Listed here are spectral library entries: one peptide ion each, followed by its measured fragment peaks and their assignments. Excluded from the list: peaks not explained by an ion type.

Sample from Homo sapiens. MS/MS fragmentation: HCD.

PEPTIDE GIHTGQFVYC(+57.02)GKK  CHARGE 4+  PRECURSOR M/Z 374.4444
110.072 / 31 = Imm-H
120.081 / 100 = Imm-F
129.103 / 30 = y1-H2O
130.087 / 8 = y1-NH3
133.043 / 6 = Imm-C(cam)
136.076 / 69 = Imm-Y
143.118 / 28 = a2
147.113 / 11 = y1
186.088 / 5 = int. GQ
186.124 / 11 = int. GK
219.150 / 33 = int. FV-CO
239.114 / 7 = int. HT
247.145 / 7 = int. FV
290.162 / 7 = b3-H2O
308.172 / 10 = b3
324.101 / 8 = int. YC(+57.02)
328.166 / 36 = y5^2
332.230 / 17 = y3
346.154 / 7 = int. C(+57.02)GK
377.700 / 24 = y6^2
409.220 / 6 = b4
448.232 / 5 = b5-H2O
451.235 / 6 = y7^2
466.242 / 5 = b5
492.261 / 39 = y4
506.752 / 5 = y8-NH3^2
594.300 / 10 = b6
655.325 / 56 = y5
754.392 / 7 = y6
Est. probability: 0.99

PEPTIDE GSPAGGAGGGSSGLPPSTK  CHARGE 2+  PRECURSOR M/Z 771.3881
141.103 / 4 = int. PA-CO
169.098 / 5 = int. PA
224.104 / 5 = b3-H2O
226.120 / 4 = int. PAG
242.115 / 4 = b3
248.162 / 3 = y2
283.143 / 3 = int. PAGG
313.152 / 5 = b4
352.163 / 3 = b5-H2O
354.179 / 6 = int. PAGGA
370.176 / 3 = b5
409.186 / 3 = b6-H2O
427.196 / 4 = b6
432.247 / 10 = y4
480.222 / 10 = b7-H2O
498.234 / 7 = b7
511.292 / 8 = y5-H2O
529.302 / 100 = y5
537.246 / 3 = b8-H2O
594.268 / 3 = b9-H2O
690.354 / 4 = y17-H2O^2
699.357 / 63 = y17^2
762.383 / 8 = precursor-H2O^2
786.441 / 5 = y8
873.476 / 4 = y9
930.499 / 5 = y10
987.516 / 8 = y11
995.457 / 10 = b14-H2O
1013.468 / 10 = b14
1044.538 / 30 = y12
1115.573 / 9 = y13
1172.598 / 11 = y14
1229.620 / 19 = y15
1300.664 / 5 = y16
Est. probability: 0.99

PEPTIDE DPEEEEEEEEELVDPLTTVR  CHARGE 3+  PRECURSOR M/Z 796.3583
175.119 / 5 = y1
183.149 / 5 = int. PL-CO
199.108 / 4 = int. PE-CO
211.144 / 4 = int. PL
227.102 / 13 = int. PE
241.082 / 12 = int. EE-H2O
259.093 / 24 = int. EE
274.188 / 3 = y2
370.128 / 3 = int. EEE-H2O
375.235 / 4 = y3
388.134 / 3 = int. EEE
476.286 / 16 = y4
600.212 / 10 = b5
686.419 / 100 = y6
729.261 / 4 = b6
801.445 / 80 = y7
858.303 / 14 = b7
900.515 / 30 = y8
987.346 / 10 = b8
1013.602 / 5 = y9
1116.384 / 15 = b9
1245.436 / 10 = b10
1374.469 / 23 = b11
Est. probability: 0.99

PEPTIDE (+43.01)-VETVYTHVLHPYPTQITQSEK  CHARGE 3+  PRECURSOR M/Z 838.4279
110.071 / 40 = Imm-H
115.087 / 97 = a1
129.102 / 19 = y1-H2O
143.082 / 75 = b1
147.113 / 24 = y1
201.123 / 26 = int. TV
233.128 / 34 = int. PY-CO
261.123 / 17 = int. PY
272.124 / 50 = b2
355.161 / 89 = b3-H2O
363.187 / 15 = y3
373.171 / 54 = b3
454.230 / 48 = b4-H2O
472.241 / 13 = b4
592.292 / 24 = y5
972.476 / 11 = b8
1031.537 / 100 = y9
1085.557 / 17 = b9
1222.618 / 11 = b10
1291.655 / 37 = y11
Est. probability: 0.99